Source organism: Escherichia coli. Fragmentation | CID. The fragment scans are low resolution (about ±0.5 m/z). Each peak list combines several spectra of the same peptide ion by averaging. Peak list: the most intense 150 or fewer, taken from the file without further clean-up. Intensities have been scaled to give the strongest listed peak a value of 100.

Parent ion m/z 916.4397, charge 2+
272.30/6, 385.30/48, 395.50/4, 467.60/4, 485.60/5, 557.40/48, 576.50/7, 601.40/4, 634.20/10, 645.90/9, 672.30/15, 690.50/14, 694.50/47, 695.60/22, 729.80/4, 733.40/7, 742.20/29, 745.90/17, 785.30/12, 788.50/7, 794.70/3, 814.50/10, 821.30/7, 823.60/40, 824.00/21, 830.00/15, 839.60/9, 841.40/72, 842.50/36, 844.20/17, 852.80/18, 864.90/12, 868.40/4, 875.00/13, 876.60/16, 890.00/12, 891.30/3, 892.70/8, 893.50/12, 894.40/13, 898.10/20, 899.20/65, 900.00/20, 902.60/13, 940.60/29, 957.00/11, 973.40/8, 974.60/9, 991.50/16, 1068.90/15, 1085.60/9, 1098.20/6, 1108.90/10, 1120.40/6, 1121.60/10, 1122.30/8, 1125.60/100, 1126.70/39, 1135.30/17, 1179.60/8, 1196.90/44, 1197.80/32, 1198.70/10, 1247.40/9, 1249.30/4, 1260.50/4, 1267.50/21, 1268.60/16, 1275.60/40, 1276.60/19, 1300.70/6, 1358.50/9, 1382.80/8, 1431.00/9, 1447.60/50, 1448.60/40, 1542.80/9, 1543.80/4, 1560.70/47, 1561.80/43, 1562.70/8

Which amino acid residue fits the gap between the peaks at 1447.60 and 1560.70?
Measured gap 113.10 versus residue mass 113.08: a match to leucine or isoleucine (L/I).

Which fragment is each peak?
272.30 -> y2+ +PR; 385.30 -> y3+ +I; 557.40 -> y5+ +GD; 694.50 -> y6+ +H; 841.40 -> y7+ +F; 940.60 -> y8+ +V; 1125.60 -> y10+ +GQ; 1196.90 -> y11+ +A; 1267.50 -> y12+ +A; 742.20 -> y14++ +TN; 823.60 -> y15++ +Y; 991.50 -> b10+; 1275.60 -> b12+ +FH; 1447.60 -> b14+ +GD; 1560.70 -> b15+ +I; 1179.60 -> y11-NH3+; 973.40 -> b10-H2O+; 1120.40 -> b11-H2O+; 1121.60 -> b11-NH3+; 1542.80 -> b15-H2O+; 695.60 -> y6+ isotope; 842.50 -> y7+ isotope; 1126.70 -> y10+ isotope; 1197.80 -> y11+ isotope; 1268.60 -> y12+ isotope; 1276.60 -> b12+ isotope; 1448.60 -> b14+ isotope; 1561.80 -> b15+ isotope

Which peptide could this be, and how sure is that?
GEYTNAAGQVFHGDIPR - 99%

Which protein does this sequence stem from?
PTS system glucose-specific EIICB component (ptsG, P69786), residues 223 to 239.

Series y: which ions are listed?
y2, y3, y5, y6, y7, y8, y10, y11, y12, y14 and y15.